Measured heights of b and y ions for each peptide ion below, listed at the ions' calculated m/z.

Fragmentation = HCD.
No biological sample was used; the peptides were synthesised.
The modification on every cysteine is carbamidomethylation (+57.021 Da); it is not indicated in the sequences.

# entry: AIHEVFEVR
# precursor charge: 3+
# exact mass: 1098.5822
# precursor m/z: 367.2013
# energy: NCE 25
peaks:
m/z 175.119 | ab 180 | annotation y1
m/z 185.128 | ab 20 | annotation b2
m/z 226.119 | ab 20 | annotation b4++
m/z 274.187 | ab 760 | annotation y2
m/z 275.653 | ab 130 | annotation y4++
m/z 322.187 | ab 150 | annotation b3
m/z 403.230 | ab 1000 | annotation y3
m/z 451.230 | ab 500 | annotation b4
m/z 458.238 | ab 230 | annotation y7++
m/z 514.780 | ab 80 | annotation y8++
m/z 550.298 | ab 880 | annotation y4
m/z 649.367 | ab 50 | annotation y5
m/z 697.367 | ab 60 | annotation b6
m/z 778.409 | ab 80 | annotation y6
//

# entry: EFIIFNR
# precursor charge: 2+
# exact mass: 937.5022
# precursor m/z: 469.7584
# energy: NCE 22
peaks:
m/z 175.119 | ab 30 | annotation y1
m/z 275.161 | ab 70 | annotation y4++
m/z 277.118 | ab 240 | annotation b2
m/z 289.162 | ab 150 | annotation y2
m/z 331.703 | ab 100 | annotation y5++
m/z 390.202 | ab 90 | annotation b3
m/z 405.237 | ab 10 | annotation y6++
m/z 436.230 | ab 1000 | annotation y3
m/z 503.286 | ab 10 | annotation b4
m/z 549.314 | ab 820 | annotation y4
m/z 662.398 | ab 390 | annotation y5
//

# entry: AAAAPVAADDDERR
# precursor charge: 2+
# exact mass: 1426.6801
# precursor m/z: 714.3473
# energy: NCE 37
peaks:
m/z 143.081 | ab 480 | annotation b2
m/z 175.119 | ab 420 | annotation y1
m/z 214.119 | ab 1000 | annotation b3
m/z 285.156 | ab 190 | annotation b4
m/z 331.220 | ab 110 | annotation y2
m/z 460.263 | ab 200 | annotation y3
m/z 474.212 | ab 100 | annotation y8++
m/z 481.277 | ab 70 | annotation b6
m/z 572.273 | ab 860 | annotation y10++
m/z 575.290 | ab 170 | annotation y4
m/z 607.792 | ab 270 | annotation y11++
m/z 643.310 | ab 120 | annotation y12++
m/z 678.829 | ab 60 | annotation y13++
m/z 690.317 | ab 100 | annotation y5
m/z 1143.539 | ab 160 | annotation y10
//